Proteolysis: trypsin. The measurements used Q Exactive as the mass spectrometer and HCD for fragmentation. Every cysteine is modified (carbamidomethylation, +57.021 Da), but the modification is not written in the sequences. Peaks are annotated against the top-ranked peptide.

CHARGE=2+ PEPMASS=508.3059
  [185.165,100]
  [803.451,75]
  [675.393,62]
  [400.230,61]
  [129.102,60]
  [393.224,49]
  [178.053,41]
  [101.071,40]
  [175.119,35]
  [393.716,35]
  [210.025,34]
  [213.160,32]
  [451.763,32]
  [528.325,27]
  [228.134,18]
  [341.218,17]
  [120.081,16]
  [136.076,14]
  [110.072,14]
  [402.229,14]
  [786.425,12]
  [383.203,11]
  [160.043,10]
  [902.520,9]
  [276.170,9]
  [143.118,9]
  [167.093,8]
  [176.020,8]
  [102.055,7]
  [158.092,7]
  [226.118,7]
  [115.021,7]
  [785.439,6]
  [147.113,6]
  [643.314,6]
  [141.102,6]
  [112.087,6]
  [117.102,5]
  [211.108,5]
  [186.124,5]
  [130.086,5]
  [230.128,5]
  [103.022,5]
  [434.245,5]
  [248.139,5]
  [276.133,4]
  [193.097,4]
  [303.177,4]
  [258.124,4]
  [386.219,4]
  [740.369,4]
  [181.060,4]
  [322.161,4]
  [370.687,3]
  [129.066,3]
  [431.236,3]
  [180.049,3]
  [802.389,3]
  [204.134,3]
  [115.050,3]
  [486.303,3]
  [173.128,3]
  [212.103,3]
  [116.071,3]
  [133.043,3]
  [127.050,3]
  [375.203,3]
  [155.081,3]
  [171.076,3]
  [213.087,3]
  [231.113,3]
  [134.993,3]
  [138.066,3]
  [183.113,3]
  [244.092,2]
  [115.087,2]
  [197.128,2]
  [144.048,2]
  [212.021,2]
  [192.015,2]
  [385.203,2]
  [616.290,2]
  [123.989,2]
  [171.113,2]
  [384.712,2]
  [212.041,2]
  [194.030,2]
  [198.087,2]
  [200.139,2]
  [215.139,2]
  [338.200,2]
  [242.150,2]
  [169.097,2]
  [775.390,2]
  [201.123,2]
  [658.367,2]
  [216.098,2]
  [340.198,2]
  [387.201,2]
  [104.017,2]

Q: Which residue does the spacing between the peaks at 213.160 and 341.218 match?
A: Gap 128.058: glutamine (Q), residue mass 128.059.

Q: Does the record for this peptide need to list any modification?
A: No, none.

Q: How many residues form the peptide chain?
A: Residue count: 8.

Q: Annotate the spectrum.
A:
* 175.119 = y1
* 303.177 = y2
* 400.230 = y3
* 528.325 = y4
* 675.393 = y5
* 338.200 = y5^2+
* 803.451 = y6
* 402.229 = y6^2+
* 902.520 = y7
* 451.763 = y7^2+
* 213.160 = b2
* 341.218 = b3
* 158.092 = y1-NH3
* 383.203 = y3-NH3
* 658.367 = y5-NH3
* 786.425 = y6-NH3
* 393.716 = y6-NH3^2+
* 185.165 = a2
* 200.139 = internal VQ-CO
* 226.118 = internal PQ
* 228.134 = internal VQ
* 248.139 = internal QF-CO
* 276.133 = internal QF
* 276.170 = internal FK
* 375.203 = internal VQF
* 101.071 = Imm-Q
* 112.087 = Imm-R-NH3
* 120.081 = Imm-F

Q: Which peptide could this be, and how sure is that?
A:
1) IVQFKPQR, probability 99%

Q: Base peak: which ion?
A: The ion observed at m/z 185.165 is a2. It represents the first 2 residues (IV), charge 1+, minus CO.

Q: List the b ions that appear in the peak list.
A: b2 and b3.

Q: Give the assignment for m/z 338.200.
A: At m/z 338.200: y5^2+, corresponding to the last 5 residues (FKPQR), charge 2+.

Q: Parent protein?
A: VWFA domain-containing protein (A0A1I8G8D6), residues 3026 to 3033; number of other genes with the same peptide: 2.